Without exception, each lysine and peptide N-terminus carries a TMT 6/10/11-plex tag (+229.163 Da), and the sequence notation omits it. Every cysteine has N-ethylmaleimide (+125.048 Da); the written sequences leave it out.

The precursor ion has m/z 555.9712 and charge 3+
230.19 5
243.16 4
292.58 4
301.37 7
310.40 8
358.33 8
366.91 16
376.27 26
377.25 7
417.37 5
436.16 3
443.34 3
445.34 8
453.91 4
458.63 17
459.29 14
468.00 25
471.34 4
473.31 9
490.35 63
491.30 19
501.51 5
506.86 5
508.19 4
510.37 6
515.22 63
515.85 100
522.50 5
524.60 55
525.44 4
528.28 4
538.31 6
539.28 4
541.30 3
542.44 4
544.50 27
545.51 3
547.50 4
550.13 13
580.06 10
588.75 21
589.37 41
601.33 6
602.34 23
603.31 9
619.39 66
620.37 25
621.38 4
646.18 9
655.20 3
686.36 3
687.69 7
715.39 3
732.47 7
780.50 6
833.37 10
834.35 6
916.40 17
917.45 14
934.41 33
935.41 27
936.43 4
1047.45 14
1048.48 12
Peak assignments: 376.27 [y1 +K] | 490.35 [y2 +N] | 619.39 [y3 +E] | 310.40 [y3²⁺] | 732.47 [y4 +I] | 366.91 [y4²⁺] | 686.36 [b3 +EVC] | 833.37 [b4 +F] | 934.41 [b5 +T] | 468.00 [b5²⁺] | 1047.45 [b6 +I] | 524.60 [b6²⁺] | 588.75 [b7²⁺ +E] | 473.31 [y2-NH3] | 601.33 [y3-H2O] | 602.34 [y3-NH3] | 715.39 [y4-NH3] | 916.40 [b5-H2O] | 458.63 [b5-H2O²⁺] | 515.22 [b6-H2O²⁺] | 580.06 [b7-H2O²⁺] | 550.13 [parent-H2O³⁺] | 377.25 [y1 iso1] | 491.30 [y2 iso1] | 603.31 [y3-NH3 iso1] | 620.37 [y3 iso1] | 834.35 [b4 iso1]
Peptide call: EVCFTIENK
Probability correct: 99%
Modified residues: only the fixed ones
Chemical formula: C69[13C]8H122N14[15N]2O22S
Matched intensity: 60%
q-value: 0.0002
Protein match: Staphylococcal nuclease domain-containing protein 1 (Snd1, Q78PY7)
Precursor neutral mass: 1664.892 Da

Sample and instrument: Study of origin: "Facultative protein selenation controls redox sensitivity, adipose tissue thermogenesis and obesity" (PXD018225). The sample derives from Mus musculus. Protease for the digest: trypsin. Which instrument and fragmentation? LTQ Orbitrap Velos and CID. Fragment tolerance: 0.5 m/z.